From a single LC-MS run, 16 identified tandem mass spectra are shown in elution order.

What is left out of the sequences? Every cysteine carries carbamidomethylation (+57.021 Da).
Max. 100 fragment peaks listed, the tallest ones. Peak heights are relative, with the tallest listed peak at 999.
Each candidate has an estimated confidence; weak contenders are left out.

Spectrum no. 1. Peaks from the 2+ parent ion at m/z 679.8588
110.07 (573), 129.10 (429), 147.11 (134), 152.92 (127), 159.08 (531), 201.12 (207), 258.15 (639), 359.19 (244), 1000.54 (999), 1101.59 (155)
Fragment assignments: 129.10 (y1-H2O), 147.11 (y1), 159.08 (b2), 201.12 (y2-NH3), 258.15 (b3), 359.19 (b4), 1000.54 (y9), 1101.59 (y10)
Ranking:
  SAVTPEDAKELAK - 90%
Modified residues: none
Explained intensity: 83%

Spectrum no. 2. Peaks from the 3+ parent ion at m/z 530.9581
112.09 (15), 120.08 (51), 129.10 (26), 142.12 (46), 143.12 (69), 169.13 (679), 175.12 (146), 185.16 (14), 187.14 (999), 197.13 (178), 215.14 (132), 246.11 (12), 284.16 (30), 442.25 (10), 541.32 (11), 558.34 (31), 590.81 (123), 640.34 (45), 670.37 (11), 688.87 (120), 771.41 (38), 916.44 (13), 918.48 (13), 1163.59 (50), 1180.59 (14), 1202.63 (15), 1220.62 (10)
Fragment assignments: 112.09 (immonium R-NH3), 120.08 (immonium F), 175.12 (y1), 187.14 (a2), 197.13 (b2-H2O), 215.14 (b2), 246.11 (internal SGT), 284.16 (internal PVS), 442.25 (y3-NH3), 541.32 (y4-NH3), 558.34 (y4), 590.81 (y10^2+), 640.34 (y11^2+), 670.37 (y5-NH3), 688.87 (y12^2+), 771.41 (y6-NH3), 918.48 (y7-NH3), 1163.59 (y10-NH3), 1180.59 (y10)
Ranking:
  TLPVSGTFTEVQRR - 90%
Modified residues: none
Explained intensity: 70%

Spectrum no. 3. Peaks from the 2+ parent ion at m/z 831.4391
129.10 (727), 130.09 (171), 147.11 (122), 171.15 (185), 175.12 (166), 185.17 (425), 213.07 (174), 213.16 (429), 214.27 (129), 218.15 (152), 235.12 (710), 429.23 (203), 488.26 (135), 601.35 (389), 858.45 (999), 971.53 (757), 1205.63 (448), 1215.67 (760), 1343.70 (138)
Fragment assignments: 175.12 (y1), 185.17 (a2), 213.16 (b2), 235.12 (internal PH), 429.23 (b8-H2O^2+), 488.26 (y5), 601.35 (y6), 858.45 (y9), 971.53 (y10), 1205.63 (y12)
Ranking:
  VIEDPHLAADLGANAR - 90%
Modified residues: none
Explained intensity: 65%

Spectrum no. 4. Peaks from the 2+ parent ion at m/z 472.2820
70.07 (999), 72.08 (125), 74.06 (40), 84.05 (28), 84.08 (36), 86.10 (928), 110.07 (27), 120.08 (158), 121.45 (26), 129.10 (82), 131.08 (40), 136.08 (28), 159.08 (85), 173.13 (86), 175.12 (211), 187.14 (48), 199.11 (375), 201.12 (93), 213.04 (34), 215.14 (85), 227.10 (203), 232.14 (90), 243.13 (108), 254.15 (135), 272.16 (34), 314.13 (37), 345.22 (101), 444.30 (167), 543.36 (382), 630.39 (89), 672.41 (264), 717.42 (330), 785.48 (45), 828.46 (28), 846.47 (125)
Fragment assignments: 72.08 (immonium V), 84.05 (immonium E-H2O), 86.10 (immonium L/I), 131.08 (a2), 159.08 (b2), 173.13 (internal SL-CO), 175.12 (y1), 201.12 (internal SL), 215.14 (internal LE-CO), 232.14 (y2), 243.13 (internal LE), 254.15 (b3-H2O), 272.16 (b3), 345.22 (y3), 444.30 (y4), 543.36 (y5), 672.41 (y6), 785.48 (y7)
Ranking:
  ASLEVVLGR - 99%
Modified residues: none
Explained intensity: 53%

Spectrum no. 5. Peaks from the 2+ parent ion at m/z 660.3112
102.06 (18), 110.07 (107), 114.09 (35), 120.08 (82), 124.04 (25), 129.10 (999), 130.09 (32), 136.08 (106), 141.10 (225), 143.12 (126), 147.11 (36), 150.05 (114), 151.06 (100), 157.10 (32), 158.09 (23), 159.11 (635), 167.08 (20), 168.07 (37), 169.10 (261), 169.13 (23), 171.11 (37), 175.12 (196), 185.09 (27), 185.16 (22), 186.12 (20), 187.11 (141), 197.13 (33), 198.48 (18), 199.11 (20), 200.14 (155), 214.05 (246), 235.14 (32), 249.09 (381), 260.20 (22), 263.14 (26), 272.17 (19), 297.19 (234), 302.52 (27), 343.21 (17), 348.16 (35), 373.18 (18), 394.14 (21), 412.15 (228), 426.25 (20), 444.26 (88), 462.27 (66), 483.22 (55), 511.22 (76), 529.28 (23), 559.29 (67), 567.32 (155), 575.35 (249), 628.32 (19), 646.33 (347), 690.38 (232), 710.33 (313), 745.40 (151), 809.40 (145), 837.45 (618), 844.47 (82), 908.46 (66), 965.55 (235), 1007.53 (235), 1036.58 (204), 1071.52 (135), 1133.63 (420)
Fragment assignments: 120.08 (immonium F), 136.08 (immonium Y), 158.09 (y1-NH3), 175.12 (y1), 185.09 (b2-CH4SO), 249.09 (b2), 348.16 (b3-CH4SO), 394.14 (b3-H2O), 412.15 (b3), 511.22 (b4), 646.33 (y6-CH4SO), 710.33 (y6), 745.40 (y7-CH4SO), 809.40 (y7), 844.47 (y8-CH4SO), 908.46 (y8), 1007.53 (y9-CH4SO), 1071.52 (y9)
Ranking:
  TM(+15.99)YVVPFSM(+15.99)GR - 99%
Modified residues: oxidation on M2 and oxidation on M9
Explained intensity: 29%
Apparently also in the isolation window: SVPAKFDLSSLR (2+, m/z 660.37): 187.11 (b2), 462.27 (y4), 575.35 (y5), 690.38 (y6), 837.45 (y7), 1036.58 (y9), 1133.63 (y10)

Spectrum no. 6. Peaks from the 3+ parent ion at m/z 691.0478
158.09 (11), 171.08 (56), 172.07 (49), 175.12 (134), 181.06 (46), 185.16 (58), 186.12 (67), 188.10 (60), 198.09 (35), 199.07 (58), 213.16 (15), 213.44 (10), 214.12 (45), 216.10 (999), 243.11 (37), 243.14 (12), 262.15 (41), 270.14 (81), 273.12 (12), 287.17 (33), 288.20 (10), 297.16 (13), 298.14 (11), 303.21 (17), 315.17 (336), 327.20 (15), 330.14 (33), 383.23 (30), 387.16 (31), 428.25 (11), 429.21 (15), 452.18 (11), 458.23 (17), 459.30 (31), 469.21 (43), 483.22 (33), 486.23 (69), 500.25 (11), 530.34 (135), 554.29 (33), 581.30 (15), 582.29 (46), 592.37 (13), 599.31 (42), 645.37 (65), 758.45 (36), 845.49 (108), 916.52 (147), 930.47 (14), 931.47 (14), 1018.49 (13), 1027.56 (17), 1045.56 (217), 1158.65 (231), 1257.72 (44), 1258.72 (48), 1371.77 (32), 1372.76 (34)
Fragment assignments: 158.09 (y1-NH3), 175.12 (y1), 185.16 (internal VL-CO), 186.12 (internal NV-CO), 188.10 (a2), 198.09 (b2-H2O), 199.07 (b2-NH3), 213.16 (internal VL), 214.12 (internal NV), 216.10 (b2), 243.11 (internal QN), 243.14 (internal IE), 273.12 (internal GSQ), 287.17 (a3), 297.16 (b3-H2O), 298.14 (b3-NH3), 303.21 (y2), 315.17 (b3), 327.20 (internal NVL), 330.14 (internal SQN), 387.16 (internal GSQN), 428.25 (b4), 429.21 (internal SQNV), 459.30 (y4), 530.34 (y5), 554.29 (b6-H2O), 645.37 (y6), 758.45 (y7), 845.49 (y8), 916.52 (y9), 1027.56 (y10-H2O), 1045.56 (y10), 1158.65 (y11), 1257.72 (y12), 1258.72 (y12 iso1)
Ranking:
  TNVLGSQNVIEASIDAGVKR - 90%
Modified residues: none
Explained intensity: 81%

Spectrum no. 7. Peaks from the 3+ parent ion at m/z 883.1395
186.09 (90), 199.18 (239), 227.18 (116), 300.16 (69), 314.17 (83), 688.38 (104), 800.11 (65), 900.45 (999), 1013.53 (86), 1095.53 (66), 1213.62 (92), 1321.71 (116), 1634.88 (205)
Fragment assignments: 186.09 (internal QG), 199.18 (a2), 227.18 (b2), 300.16 (internal LAD), 688.38 (y6), 900.45 (y8), 1013.53 (y9), 1213.62 (y11), 1321.71 (b13), 1634.88 (b16)
Ranking:
  LLADAADGPREVLLAEIPDAEQGKR - 90%
Modified residues: none
Explained intensity: 91%

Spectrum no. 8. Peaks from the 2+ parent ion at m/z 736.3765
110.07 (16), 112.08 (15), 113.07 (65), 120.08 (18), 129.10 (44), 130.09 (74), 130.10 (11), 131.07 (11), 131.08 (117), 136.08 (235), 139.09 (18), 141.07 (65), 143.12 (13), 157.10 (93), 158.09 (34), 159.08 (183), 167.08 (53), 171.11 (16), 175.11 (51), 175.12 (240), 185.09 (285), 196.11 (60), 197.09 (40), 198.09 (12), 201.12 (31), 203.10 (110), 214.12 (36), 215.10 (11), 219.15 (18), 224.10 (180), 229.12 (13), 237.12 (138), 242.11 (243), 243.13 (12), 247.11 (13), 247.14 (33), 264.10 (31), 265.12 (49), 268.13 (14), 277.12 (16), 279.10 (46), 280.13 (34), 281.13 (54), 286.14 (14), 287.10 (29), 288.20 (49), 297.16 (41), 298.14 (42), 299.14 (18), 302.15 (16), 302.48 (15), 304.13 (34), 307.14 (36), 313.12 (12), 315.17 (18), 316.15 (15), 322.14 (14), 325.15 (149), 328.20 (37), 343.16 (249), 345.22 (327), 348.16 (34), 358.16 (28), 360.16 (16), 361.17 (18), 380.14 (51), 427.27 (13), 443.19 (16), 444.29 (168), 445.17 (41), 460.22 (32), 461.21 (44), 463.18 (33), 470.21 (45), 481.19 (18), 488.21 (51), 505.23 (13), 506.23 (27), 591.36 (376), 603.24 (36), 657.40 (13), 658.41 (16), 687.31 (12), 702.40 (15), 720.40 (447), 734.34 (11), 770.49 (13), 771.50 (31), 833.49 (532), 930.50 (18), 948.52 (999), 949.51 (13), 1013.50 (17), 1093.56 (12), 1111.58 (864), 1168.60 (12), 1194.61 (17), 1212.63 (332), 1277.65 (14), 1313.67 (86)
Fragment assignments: 120.08 (immonium F), 129.10 (internal VG-CO), 131.08 (a2), 136.08 (immonium Y), 141.07 (b2-H2O), 143.12 (internal GI-CO), 157.10 (internal VG), 158.09 (y1-NH3), 159.08 (b2), 171.11 (internal GI), 175.11 (internal TT-CO), 175.12 (y1), 185.09 (internal TT-H2O), 201.12 (internal DL-CO), 203.10 (internal TT), 219.15 (internal FV-CO), 229.12 (internal DL), 237.12 (internal TY-CO), 242.11 (b3-H2O), 243.13 (internal LE), 247.11 (internal TY-H2O), 247.14 (internal FV), 265.12 (internal TY), 277.12 (internal EF), 279.10 (internal YD), 288.20 (y2), 328.20 (y3-NH3), 343.16 (b4-H2O), 345.22 (y3), 358.16 (internal DLE), 361.17 (b4), 380.14 (internal TYD), 427.27 (y4-NH3), 444.29 (y4), 481.19 (internal TTYD), 505.23 (internal DLEF), 506.23 (b5-H2O), 591.36 (y5), 702.40 (y6-H2O), 720.40 (y6), 734.34 (b7-H2O), 833.49 (y7), 930.50 (y8-H2O), 948.52 (y8), 1111.58 (y9), 1194.61 (y10-H2O), 1212.63 (y10), 1313.67 (y11)
Ranking:
  GTTTYDLEFVGIR - 85%
  GTTTYDIEFVGIR - 10%
The I/L forms fit the peaks equally well.
Modified residues: none
Explained intensity: 80%

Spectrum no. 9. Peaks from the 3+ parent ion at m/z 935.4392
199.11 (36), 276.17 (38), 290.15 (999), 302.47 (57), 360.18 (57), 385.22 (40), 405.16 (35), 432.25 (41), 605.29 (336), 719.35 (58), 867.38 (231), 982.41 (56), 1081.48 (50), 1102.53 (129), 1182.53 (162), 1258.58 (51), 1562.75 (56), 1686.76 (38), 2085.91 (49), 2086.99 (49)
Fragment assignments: 199.11 (internal TP), 290.15 (y2), 360.18 (b5^2+), 405.16 (internal PFC), 605.29 (y5), 719.35 (b5), 867.38 (y7), 982.41 (y8), 1081.48 (y9), 1102.53 (b9-NH3), 1182.53 (y10), 2085.91 (y18)
Ranking:
  YRRQDEIGTPFCVTVDFDSLDDR - 90%
Modified residues: only the fixed ones
Explained intensity: 86%

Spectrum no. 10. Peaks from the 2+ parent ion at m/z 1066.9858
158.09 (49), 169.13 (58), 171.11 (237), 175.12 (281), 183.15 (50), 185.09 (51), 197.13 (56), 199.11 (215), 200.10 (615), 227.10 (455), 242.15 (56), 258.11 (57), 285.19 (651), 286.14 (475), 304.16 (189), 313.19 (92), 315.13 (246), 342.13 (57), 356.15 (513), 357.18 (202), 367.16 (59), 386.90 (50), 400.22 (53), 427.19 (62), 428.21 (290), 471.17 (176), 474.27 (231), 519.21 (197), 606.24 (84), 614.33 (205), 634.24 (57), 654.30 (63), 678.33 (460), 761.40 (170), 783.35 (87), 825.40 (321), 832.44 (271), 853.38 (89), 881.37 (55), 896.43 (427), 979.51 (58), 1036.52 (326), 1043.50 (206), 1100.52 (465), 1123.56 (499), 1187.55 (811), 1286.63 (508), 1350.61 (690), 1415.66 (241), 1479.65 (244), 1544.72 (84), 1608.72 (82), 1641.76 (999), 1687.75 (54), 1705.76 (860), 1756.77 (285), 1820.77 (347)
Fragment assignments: 158.09 (y1-NH3), 171.11 (internal GI), 175.12 (y1), 199.11 (internal PE-CO), 200.10 (b3), 227.10 (internal PE), 242.15 (internal AGI), 285.19 (a4), 286.14 (internal GID), 304.16 (y2), 313.19 (b4), 342.13 (internal DPE), 356.15 (internal PEE), 357.18 (internal AGID), 400.22 (y3-NH3), 428.21 (b5), 471.17 (internal DPEE), 474.27 (y4), 519.21 (internal PEEY), 606.24 (internal PEEYS), 614.33 (y6-CH4SO), 654.30 (b7), 678.33 (y6), 761.40 (y7-CH4SO), 783.35 (b8), 825.40 (y7), 832.44 (y8-CH4SO), 853.38 (y15^2+), 896.43 (y8), 1036.52 (y10-CH4SO), 1043.50 (y9), 1100.52 (y10), 1123.56 (y11-CH4SO), 1187.55 (y11), 1286.63 (y12-CH4SO), 1350.61 (y12), 1415.66 (y13-CH4SO), 1479.65 (y13), 1608.72 (y14), 1641.76 (y15-CH4SO), 1687.75 (y15-H2O), 1705.76 (y15), 1756.77 (y16-CH4SO), 1820.77 (y16)
Ranking:
  AAGIDPEEYSGFAFGM(+15.99)GIER - 99%
Modified residues: oxidation on M16
Explained intensity: 94%

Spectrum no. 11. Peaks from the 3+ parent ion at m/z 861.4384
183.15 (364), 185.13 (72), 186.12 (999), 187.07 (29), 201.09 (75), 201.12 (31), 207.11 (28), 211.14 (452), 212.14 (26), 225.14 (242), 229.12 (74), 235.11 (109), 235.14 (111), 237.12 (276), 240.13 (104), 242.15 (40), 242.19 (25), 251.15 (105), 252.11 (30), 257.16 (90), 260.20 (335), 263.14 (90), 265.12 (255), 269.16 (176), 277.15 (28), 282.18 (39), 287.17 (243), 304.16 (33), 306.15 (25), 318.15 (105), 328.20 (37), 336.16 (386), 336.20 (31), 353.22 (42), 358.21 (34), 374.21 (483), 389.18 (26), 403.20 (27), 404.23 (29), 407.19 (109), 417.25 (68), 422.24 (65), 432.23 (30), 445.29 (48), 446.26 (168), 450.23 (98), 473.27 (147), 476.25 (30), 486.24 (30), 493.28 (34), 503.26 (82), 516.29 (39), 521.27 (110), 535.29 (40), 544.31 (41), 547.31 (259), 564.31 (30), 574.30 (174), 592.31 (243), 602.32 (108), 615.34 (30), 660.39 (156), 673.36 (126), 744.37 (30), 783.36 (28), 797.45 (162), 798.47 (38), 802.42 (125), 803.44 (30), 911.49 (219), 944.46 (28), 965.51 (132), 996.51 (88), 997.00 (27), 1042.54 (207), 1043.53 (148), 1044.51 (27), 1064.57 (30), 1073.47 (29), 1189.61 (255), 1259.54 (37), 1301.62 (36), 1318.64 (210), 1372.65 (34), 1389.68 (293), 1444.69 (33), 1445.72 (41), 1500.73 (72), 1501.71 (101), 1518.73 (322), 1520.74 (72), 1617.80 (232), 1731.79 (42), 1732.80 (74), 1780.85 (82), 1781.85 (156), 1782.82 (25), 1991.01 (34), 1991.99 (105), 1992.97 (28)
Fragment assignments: 183.15 (internal PL-CO), 186.12 (b2), 187.07 (internal GE), 201.09 (internal EA), 201.12 (internal VE-CO), 207.11 (internal YA-CO), 211.14 (internal PL), 229.12 (internal VE), 235.11 (internal YA), 235.14 (internal YV-CO), 237.12 (internal TY-CO), 240.13 (internal AAP), 242.19 (y2-H2O), 251.15 (internal HL), 252.11 (internal NH), 260.20 (y2), 263.14 (internal YV), 265.12 (internal TY), 269.16 (b3-H2O), 277.15 (internal LY), 282.18 (internal APL), 287.17 (b3), 306.15 (internal YAA), 318.15 (internal TYA-H2O), 336.16 (internal TYA), 353.22 (internal AAPL), 374.21 (internal PLY), 403.20 (internal YAAP), 407.19 (internal TYAA), 432.23 (b4-H2O), 446.26 (y4), 450.23 (b4), 473.27 (internal PLYV), 493.28 (a5), 503.26 (b5-H2O), 521.27 (b5), 547.31 (y5), 574.30 (b6-H2O), 592.31 (b6), 602.32 (internal PLYVE), 660.39 (y6), 673.36 (internal PLYVEA), 797.45 (y7), 911.49 (y8), 965.51 (b9), 1042.54 (y9), 1064.57 (b10), 1189.61 (y10), 1301.62 (y11-NH3), 1318.64 (y11), 1372.65 (y12-NH3), 1389.68 (y12), 1500.73 (y13-H2O), 1501.71 (y13-NH3), 1518.73 (y13), 1617.80 (y14), 1780.85 (y15), 1781.85 (y15 iso1), 1991.01 (y17)
Ranking:
  GKTYAAPLYVEAEFMNHLTGEIK - 99%
Modified residues: none
Explained intensity: 82%

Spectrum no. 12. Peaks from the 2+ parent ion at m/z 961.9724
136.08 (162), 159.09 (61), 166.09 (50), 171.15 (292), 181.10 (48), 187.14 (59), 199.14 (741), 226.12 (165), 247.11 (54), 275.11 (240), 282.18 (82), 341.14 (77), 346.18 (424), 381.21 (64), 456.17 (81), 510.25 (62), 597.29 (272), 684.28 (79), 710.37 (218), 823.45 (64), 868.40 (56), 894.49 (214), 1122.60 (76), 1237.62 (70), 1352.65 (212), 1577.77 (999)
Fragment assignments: 136.08 (immonium Y), 171.15 (a2), 199.14 (b2), 226.12 (internal PQ), 247.11 (internal VM(+15.99)), 282.18 (b3-CH4SO), 341.14 (internal PQD), 346.18 (b3), 381.21 (y3), 456.17 (internal PQDD), 510.25 (y4), 597.29 (y5), 684.28 (internal PQDDLD), 710.37 (y6), 823.45 (y7), 894.49 (y8), 1122.60 (y10), 1237.62 (y11), 1352.65 (y12), 1577.77 (y14)
Ranking:
  VVM(+15.99)PQDDLDAIISEYAK - 99%
Modified residues: oxidation on M3
Explained intensity: 90%

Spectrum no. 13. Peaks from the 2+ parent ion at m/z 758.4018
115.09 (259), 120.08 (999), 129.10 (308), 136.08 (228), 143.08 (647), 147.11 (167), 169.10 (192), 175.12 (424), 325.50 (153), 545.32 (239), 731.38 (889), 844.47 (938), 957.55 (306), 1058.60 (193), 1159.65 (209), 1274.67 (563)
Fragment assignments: 115.09 (internal AA-CO), 143.08 (internal AA), 175.12 (y1), 731.38 (y7), 844.47 (y8), 957.55 (y9), 1058.60 (y10), 1274.67 (y12)
Ranking:
  QLESTLLAIDAADR - 90%
Modified residues: none
Explained intensity: 63%

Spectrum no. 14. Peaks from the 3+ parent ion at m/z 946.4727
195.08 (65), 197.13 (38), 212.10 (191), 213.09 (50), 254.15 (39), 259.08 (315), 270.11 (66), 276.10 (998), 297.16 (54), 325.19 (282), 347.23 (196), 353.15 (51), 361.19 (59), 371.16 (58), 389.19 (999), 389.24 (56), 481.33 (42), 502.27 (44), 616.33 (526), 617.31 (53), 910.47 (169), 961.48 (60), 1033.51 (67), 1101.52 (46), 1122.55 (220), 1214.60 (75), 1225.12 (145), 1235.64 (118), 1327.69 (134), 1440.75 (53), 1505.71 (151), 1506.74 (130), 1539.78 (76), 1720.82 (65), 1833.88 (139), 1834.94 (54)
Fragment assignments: 212.10 (b2-CH4SO), 213.09 (internal PD), 259.08 (b2-NH3), 270.11 (internal PGD), 276.10 (b2), 325.19 (b3-CH4SO), 347.23 (y3), 361.19 (a3), 389.19 (b3), 502.27 (b4), 616.33 (y6), 910.47 (y8), 1122.55 (y10), 1225.12 (y23^2+), 1235.64 (y11)
Ranking:
  M(+15.99)QILDAVDAASLRSDIPDFFPGDTVK - 90%
Modified residues: oxidation on M1
Explained intensity: 74%

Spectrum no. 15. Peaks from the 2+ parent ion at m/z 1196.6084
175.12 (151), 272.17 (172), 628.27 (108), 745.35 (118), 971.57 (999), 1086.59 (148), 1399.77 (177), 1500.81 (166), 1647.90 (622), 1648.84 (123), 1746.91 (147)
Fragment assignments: 175.12 (y1), 272.17 (y2), 628.27 (b7-H2O), 745.35 (b8), 971.57 (y9), 1086.59 (y10), 1399.77 (y13), 1500.81 (y14), 1647.90 (y15)
Ranking:
  EGPSFGAVFTAEIDPSVAVFVPR - 90%
Modified residues: none
Explained intensity: 91%

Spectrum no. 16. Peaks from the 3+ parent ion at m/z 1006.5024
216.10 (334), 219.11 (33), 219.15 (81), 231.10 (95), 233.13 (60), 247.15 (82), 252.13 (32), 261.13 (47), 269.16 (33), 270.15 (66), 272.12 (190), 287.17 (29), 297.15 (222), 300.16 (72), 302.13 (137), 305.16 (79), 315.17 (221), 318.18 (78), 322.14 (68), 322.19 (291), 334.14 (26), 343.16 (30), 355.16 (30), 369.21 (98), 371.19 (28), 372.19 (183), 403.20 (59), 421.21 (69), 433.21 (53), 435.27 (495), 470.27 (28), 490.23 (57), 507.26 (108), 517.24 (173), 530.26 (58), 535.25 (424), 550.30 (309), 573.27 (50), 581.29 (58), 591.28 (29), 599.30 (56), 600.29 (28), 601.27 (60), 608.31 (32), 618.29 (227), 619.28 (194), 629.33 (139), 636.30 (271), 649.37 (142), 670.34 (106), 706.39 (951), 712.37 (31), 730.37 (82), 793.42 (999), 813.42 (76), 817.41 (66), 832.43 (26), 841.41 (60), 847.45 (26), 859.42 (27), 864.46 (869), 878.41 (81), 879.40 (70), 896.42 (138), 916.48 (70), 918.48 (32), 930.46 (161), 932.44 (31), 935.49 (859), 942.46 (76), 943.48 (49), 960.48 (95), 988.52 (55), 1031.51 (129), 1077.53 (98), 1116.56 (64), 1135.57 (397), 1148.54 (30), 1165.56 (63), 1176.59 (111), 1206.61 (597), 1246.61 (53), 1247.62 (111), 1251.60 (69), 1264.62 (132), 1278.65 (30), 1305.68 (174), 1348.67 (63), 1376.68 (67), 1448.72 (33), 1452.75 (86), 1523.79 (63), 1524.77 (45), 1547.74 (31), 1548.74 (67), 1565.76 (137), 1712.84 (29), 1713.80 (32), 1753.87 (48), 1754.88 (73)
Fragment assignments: 216.10 (b2), 219.11 (internal AF), 219.15 (internal FV-CO), 231.10 (internal TE), 233.13 (internal PY-CO), 247.15 (internal FV), 252.13 (internal PTA-H2O), 261.13 (internal PY), 270.15 (internal PTA), 272.12 (internal AEA), 287.17 (a3), 297.15 (b3-H2O), 300.16 (internal VAE), 302.13 (internal TEA), 305.16 (y2-NH3), 315.17 (b3), 318.18 (internal AFV), 322.14 (internal GYT), 322.19 (y2), 343.16 (internal AEAA), 355.16 (b4-NH3), 369.21 (internal PTAV), 371.19 (internal VAEA), 372.19 (b4), 421.21 (internal TVGY), 433.21 (internal YPTA), 435.27 (y3), 507.26 (a5), 517.24 (b5-H2O), 530.26 (internal PYPTA), 535.25 (b5), 550.30 (y4), 599.30 (internal PTAVTE), 608.31 (a6), 618.29 (b6-H2O), 629.33 (internal PYPTAV), 636.30 (b6), 649.37 (y5), 706.39 (y6), 793.42 (y7), 864.46 (y8), 878.41 (b8-H2O), 896.42 (b8), 935.49 (y9), 988.52 (y10-H2O), 1135.57 (y11), 1165.56 (b11), 1206.61 (y12), 1246.61 (b12-H2O), 1264.62 (b12), 1305.68 (y13), 1452.75 (y14), 1523.79 (y15), 1547.74 (b15-H2O), 1548.74 (b15-NH3), 1565.76 (b15), 1753.87 (y17), 1754.88 (y17 iso1)
Ranking:
  NTVGYTPYPTAVTEAFVAEAAASGVDIFR - 99%
Modified residues: none
Explained intensity: 81%

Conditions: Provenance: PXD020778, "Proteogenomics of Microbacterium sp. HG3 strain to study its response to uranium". Taxon: Microbacterium sp. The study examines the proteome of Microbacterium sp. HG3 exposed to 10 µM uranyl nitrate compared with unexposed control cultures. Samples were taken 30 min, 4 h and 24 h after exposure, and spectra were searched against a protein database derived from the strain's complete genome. Experimental condition: strain: HG3. For digestion, trypsin was used. Instrument used: Q Exactive HF.